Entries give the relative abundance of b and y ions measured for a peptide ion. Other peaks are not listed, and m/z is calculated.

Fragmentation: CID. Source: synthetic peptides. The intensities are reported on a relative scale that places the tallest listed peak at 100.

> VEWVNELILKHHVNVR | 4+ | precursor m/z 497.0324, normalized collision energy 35
175.119   1 <y1> | 229.118   100 <b2> | 244.153   3 <y4++> | 254.477   1 <y6+++> | 274.187   1 <y2> | 297.175   1 <y7+++> | 312.682   12 <y5++> | 334.870   1 <y8+++>
372.565   9 <y9+++> | 381.212   13 <y6++> | 388.230   6 <y3> | 410.259   24 <y10+++> | 415.198   16 <b3> | 445.259   7 <y7++> | 453.274   6 <y11+++> | 454.591   3 <b11+++>
487.299   7 <y4> | 491.288   8 <y12+++> | 501.801   5 <y8++> | 514.266   5 <b4> | 533.300   5 <b13+++> | 558.343   38 <y9++> | 586.337   8 <y14+++> | 604.337   1 <b15+++>
612.853   1 <b10++> | 614.885   19 <y10++> | 628.309   2 <b5> | 679.407   9 <y11++> | 681.382   3 <b11++> | 736.428   50 <y12++> | 749.912   2 <b12++> | 757.352   8 <b6>
761.417   4 <y6> | 785.962   8 <y13++> | 870.436   3 <b7> | 889.511   1 <y7> | 943.523   1 <y15++> | 983.520   1 <b8> | 1096.604   1 <b9> | 1115.680   1 <y9>

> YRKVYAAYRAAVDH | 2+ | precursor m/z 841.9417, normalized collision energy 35
271.104   1 <y2> | 320.172   1 <b2> | 370.172   1 <y3> | 416.209   1 <y7++> | 441.209   1 <y4> | 448.267   1 <b3> | 487.246   1 <y9++> | 512.246   1 <y5>
547.335   1 <b4> | 568.778   1 <y10++> | 586.322   1 <b9++> | 618.312   1 <y11++> | 621.841   1 <b10++> | 657.359   1 <b11++> | 668.347   1 <y6> | 682.359   1 <y12++>
706.893   3 <b12++> | 710.398   1 <b5> | 760.410   1 <y13++> | 764.407   100 <b13++> | 781.436   1 <b6> | 831.411   1 <y7> | 852.473   1 <b7> | 902.448   1 <y8>
973.485   1 <y9> | 1015.536   1 <b8> | 1136.548   1 <y10> | 1171.637   1 <b9> | 1235.617   1 <y11> | 1242.674   1 <b10> | 1313.711   1 <b11> | 1363.712   1 <y12>
1412.780   1 <b12> | 1527.807   1 <b13>

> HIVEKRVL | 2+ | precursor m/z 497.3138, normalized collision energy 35
231.170   1 <y2> | 240.134   1 <b4++> | 251.150   38 <b2> | 258.187   1 <y4++> | 304.182   1 <b5++> | 322.708   1 <y5++> | 350.219   4 <b3> | 372.242   2 <y6++>
382.232   4 <b6++> | 387.271   3 <y3> | 428.784   22 <y7++> | 431.767   7 <b7++> | 479.261   14 <b4> | 515.366   21 <y4> | 607.356   1 <b5> | 644.409   14 <y5>
743.477   100 <y6> | 763.457   1 <b6> | 856.561   10 <y7> | 862.526   1 <b7>

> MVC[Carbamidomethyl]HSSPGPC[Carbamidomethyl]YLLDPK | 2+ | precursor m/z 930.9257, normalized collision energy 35
359.193   1 <y3> | 391.147   1 <b3> | 428.676   1 <b8++> | 472.277   1 <y4> | 477.202   1 <b9++> | 503.257   1 <y8++> | 528.206   3 <b4> | 557.217   1 <b10++>
580.294   1 <y10++> | 585.361   2 <y5> | 615.238   7 <b5> | 638.749   1 <b11++> | 667.326   1 <y12++> | 695.291   2 <b12++> | 702.270   9 <b6> | 735.856   5 <y13++>
748.424   1 <y6> | 751.833   1 <b13++> | 799.323   2 <b7> | 809.347   2 <b14++> | 815.871   8 <y14++> | 856.344   3 <b8> | 857.873   4 <b15++> | 865.405   1 <y15++>
908.455   3 <y7> | 953.397   1 <b9> | 1005.507   2 <y8> | 1062.529   2 <y9> | 1113.427   1 <b10> | 1159.582   25 <y10> | 1246.614   12 <y11> | 1276.491   2 <b11>
1333.646   9 <y12> | 1389.575   3 <b12> | 1470.705   3 <y13> | 1502.659   5 <b13> | 1617.686   100 <b14> | 1630.735   1 <y14> | 1714.739   1 <b15>

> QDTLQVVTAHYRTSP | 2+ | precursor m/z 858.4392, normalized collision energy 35
304.150   1 <y3> | 345.140   2 <b3> | 416.209   1 <y7++> | 458.225   2 <b4> | 460.251   10 <y4> | 516.267   1 <y9++> | 547.285   1 <b10++> | 565.801   1 <y10++>
586.283   2 <b5> | 623.315   20 <y5> | 685.352   4 <b6> | 686.373   5 <y12++> | 706.868   10 <b12++> | 736.896   29 <y13++> | 757.392   12 <b13++> | 760.374   31 <y6>
784.420   27 <b7> | 794.410   10 <y14++> | 800.908   100 <b14++> | 831.411   20 <y7> | 885.468   2 <b8> | 932.458   37 <y8> | 956.505   3 <b9> | 1031.527   33 <y9>
1093.564   8 <b10> | 1130.595   14 <y10> | 1256.627   6 <b11> | 1258.654   8 <y11> | 1371.738   1 <y12> | 1412.728   1 <b12> | 1472.786   1 <y13> | 1600.808   1 <b14>

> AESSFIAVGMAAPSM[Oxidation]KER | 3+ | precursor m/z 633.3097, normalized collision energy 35
175.119   1 <y1> | 201.087   6 <b2> | 288.119   2 <b3> | 290.150   1 <y4++> | 304.162   1 <y2> | 375.151   1 <b4> | 382.192   2 <y6++> | 417.711   1 <y7++>
432.257   1 <y3> | 453.229   1 <y8++> | 518.749   3 <y9++> | 522.219   3 <b5> | 547.260   6 <y10++> | 579.292   1 <y4> | 596.794   4 <y11++> | 632.313   1 <y12++>
666.324   1 <y5> | 688.855   20 <y13++> | 706.341   1 <b7> | 762.389   12 <y14++> | 763.377   6 <y6> | 797.884   1 <b16++> | 805.905   14 <y15++> | 834.414   1 <y7>
849.421   100 <y16++> | 862.405   1 <b17++> | 862.430   1 <b9> | 905.451   1 <y8> | 913.942   1 <y17++> | 993.471   1 <b10> | 1036.491   1 <y9> | 1064.508   1 <b11>
1093.513   1 <y10> | 1135.545   1 <b12> | 1263.618   1 <y12> | 1523.771   1 <y14>

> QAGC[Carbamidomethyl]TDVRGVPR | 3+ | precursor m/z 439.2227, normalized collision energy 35
175.119   1 <y1> | 186.124   1 <y3++> | 200.103   1 <b2> | 257.124   3 <b3> | 272.172   2 <y2> | 292.685   4 <y5++> | 342.219   100 <y6++> | 371.240   1 <y3>
399.733   15 <y7++> | 417.155   3 <b4> | 444.703   1 <b8++> | 450.257   27 <y8++> | 473.214   1 <b9++> | 518.203   6 <b5> | 530.272   2 <y9++> | 558.783   13 <y10++>
571.275   1 <b11++> | 584.363   2 <y5> | 594.301   3 <y11++> | 633.230   6 <b6> | 683.431   1 <y6> | 732.298   1 <b7>

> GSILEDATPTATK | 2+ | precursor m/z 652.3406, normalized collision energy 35
248.160   6 <y2> | 258.145   9 <b3> | 319.198   5 <y3> | 345.195   1 <y7++> | 371.229   17 <b4> | 420.245   2 <y4> | 467.230   1 <y9++> | 500.271   21 <b5>
517.298   100 <y5> | 523.772   12 <y10++> | 580.314   16 <y11++> | 615.298   13 <b6> | 618.346   61 <y6> | 623.830   1 <y12++> | 686.336   29 <b7> | 689.383   26 <y7>
787.383   58 <b8> | 804.410   79 <y8> | 884.436   1 <b9> | 933.452   89 <y9> | 985.484   5 <b10> | 1046.536   32 <y10> | 1056.521   13 <b11> | 1157.568   8 <b12>
1159.620   1 <y11>

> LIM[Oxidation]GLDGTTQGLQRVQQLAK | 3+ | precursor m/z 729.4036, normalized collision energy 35
227.175   4 <b2> | 230.150   1 <y4++> | 294.179   1 <y5++> | 331.234   1 <y3> | 374.211   8 <b3> | 431.232   4 <b4> | 459.293   2 <y4> | 485.793   1 <y8++>
542.335   1 <y9++> | 544.316   7 <b5> | 570.846   3 <y10++> | 587.351   1 <y5> | 634.875   2 <y11++> | 659.343   6 <b6> | 685.399   6 <y12++> | 686.420   3 <y6>
716.365   1 <b7> | 735.923   1 <y13++> | 764.434   22 <y14++> | 800.430   1 <b15++> | 817.412   1 <b8> | 821.947   47 <y15++> | 842.521   1 <y7> | 864.459   1 <b16++>
878.489   9 <y16++> | 907.000   69 <y17++> | 918.460   1 <b9> | 928.488   2 <b17++> | 970.579   1 <y8> | 980.518   100 <y18++> | 985.030   1 <b18++> | 1020.549   2 <b19++>
1037.060   1 <y19++> | 1046.519   1 <b10> | 1083.663   1 <y9> | 1103.540   1 <b11> | 1140.685   1 <y10> | 1216.624   1 <b12> | 1268.743   1 <y11> | 1344.683   1 <b13>
1599.852   1 <b15> | 1755.971   1 <y16>

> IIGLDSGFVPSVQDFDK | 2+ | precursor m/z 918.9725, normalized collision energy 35
262.140   1 <y2> | 284.197   1 <b3> | 397.281   1 <b4> | 409.208   1 <y3> | 468.227   1 <y8++> | 512.308   3 <b5> | 517.761   1 <y9++> | 524.235   3 <y4>
591.295   1 <y10++> | 599.340   2 <b6> | 652.294   6 <y5> | 656.361   2 <b7> | 663.322   1 <y12++> | 720.836   1 <y13++> | 751.362   2 <y6> | 803.430   8 <b8>
805.888   4 <y15++> | 838.394   2 <y7> | 862.430   2 <y16++> | 902.498   32 <b9> | 935.447   100 <y8> | 999.551   1 <b10> | 1034.515   25 <y9> | 1086.583   1 <b11>
1181.584   7 <y10> | 1185.651   3 <b12> | 1238.605   9 <y11> | 1313.710   2 <b13> | 1325.637   9 <y12> | 1428.737   1 <b14> | 1440.664   9 <y13> | 1553.748   1 <y14>
1575.805   1 <b15> | 1610.770   3 <y15> | 1690.832   1 <b16> | 1723.854   1 <y16>

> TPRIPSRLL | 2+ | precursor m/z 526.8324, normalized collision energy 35
199.108   7 <b2> | 245.186   12 <y2> | 283.176   2 <b5++> | 293.190   5 <y5++> | 355.209   11 <b3> | 401.287   2 <y3> | 404.743   100 <b7++> | 427.782   75 <y7++>
461.285   81 <b8++> | 468.293   35 <b4> | 476.309   50 <y8++> | 488.319   6 <y4> | 565.346   1 <b5> | 585.372   78 <y5> | 652.378   4 <b6> | 698.456   57 <y6>
808.479   5 <b7> | 854.557   1 <y7> | 921.563   6 <b8>

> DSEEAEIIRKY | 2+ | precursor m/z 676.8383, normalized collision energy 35
203.066   3 <b2> | 310.176   17 <y2> | 332.109   7 <b3> | 346.726   3 <y5++> | 411.248   1 <y6++> | 446.766   9 <y7++> | 461.151   15 <b4> | 466.277   75 <y3>
511.287   54 <y8++> | 522.254   3 <b9++> | 532.189   13 <b5> | 575.809   26 <y9++> | 579.361   69 <y4> | 586.301   12 <b10++> | 619.325   100 <y10++> | 661.231   25 <b6>
692.445   64 <y5> | 774.315   21 <b7> | 821.488   62 <y6> | 887.399   6 <b8> | 892.525   78 <y7> | 1021.568   25 <y8> | 1043.500   45 <b9> | 1150.610   4 <y9>
1171.595   12 <b10>

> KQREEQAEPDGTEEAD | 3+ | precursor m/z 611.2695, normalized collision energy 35
205.082   5 <y2> | 207.135   1 <b3++> | 334.124   2 <y3> | 336.177   1 <b5++> | 400.206   1 <b6++> | 413.262   1 <b3> | 435.725   2 <b7++> | 463.167   2 <y4>
500.246   37 <b8++> | 542.305   1 <b4> | 548.773   1 <b9++> | 564.215   1 <y5> | 621.236   1 <y6> | 634.797   3 <b11++> | 671.347   1 <b5> | 685.321   12 <b12++>
736.263   1 <y7> | 749.842   26 <b13++> | 788.324   1 <y14++> | 799.406   1 <b6> | 814.363   100 <b14++> | 833.316   9 <y8> | 849.882   47 <b15++> | 852.353   1 <y15++>
870.443   1 <b7> | 962.359   1 <y9> | 999.485   1 <b8> | 1033.396   1 <y10> | 1096.538   1 <b9> | 1161.454   1 <y11> | 1211.565   1 <b10>

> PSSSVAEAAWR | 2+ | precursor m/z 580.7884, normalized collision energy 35
175.119   2 <y1> | 185.092   5 <b2> | 272.124   4 <b3> | 352.180   1 <y6++> | 359.156   5 <b4> | 361.198   11 <y2> | 401.714   1 <y7++> | 432.235   13 <y3>
445.230   1 <y8++> | 458.225   13 <b5> | 488.746   1 <y9++> | 503.272   24 <y4> | 529.262   6 <b6> | 532.262   1 <y10++> | 632.315   32 <y5> | 658.304   5 <b7>
703.352   100 <y6> | 729.341   4 <b8> | 800.378   5 <b9> | 802.421   19 <y7> | 889.453   14 <y8> | 976.485   33 <y9> | 986.458   3 <b10> | 1063.517   15 <y10>